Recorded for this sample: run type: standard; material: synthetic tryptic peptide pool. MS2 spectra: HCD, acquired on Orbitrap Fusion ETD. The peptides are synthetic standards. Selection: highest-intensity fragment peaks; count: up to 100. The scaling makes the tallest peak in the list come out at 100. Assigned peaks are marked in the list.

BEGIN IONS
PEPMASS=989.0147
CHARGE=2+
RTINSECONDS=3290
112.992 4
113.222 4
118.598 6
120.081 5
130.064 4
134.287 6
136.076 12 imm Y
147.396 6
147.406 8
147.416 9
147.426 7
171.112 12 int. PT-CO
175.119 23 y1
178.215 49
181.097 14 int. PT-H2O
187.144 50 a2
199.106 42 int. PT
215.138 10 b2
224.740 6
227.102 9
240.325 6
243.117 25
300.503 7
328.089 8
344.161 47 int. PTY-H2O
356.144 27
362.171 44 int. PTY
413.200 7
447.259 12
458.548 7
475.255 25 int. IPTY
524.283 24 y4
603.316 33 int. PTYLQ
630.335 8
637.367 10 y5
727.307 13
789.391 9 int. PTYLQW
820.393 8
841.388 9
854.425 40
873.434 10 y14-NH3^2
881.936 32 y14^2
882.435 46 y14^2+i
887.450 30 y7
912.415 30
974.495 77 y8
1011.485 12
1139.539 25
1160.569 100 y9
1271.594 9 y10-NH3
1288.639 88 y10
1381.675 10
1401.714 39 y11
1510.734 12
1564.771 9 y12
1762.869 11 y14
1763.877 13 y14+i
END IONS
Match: TIPTYLQWSSYLSYVR
How sure: 0.99
Could also be: none
PTMs: none
Chemical formula: C94H137N21O26
Share of listed intensity explained: 68%
Bond coverage: 10 of 15
Measured neutral mass: 1976.015 Da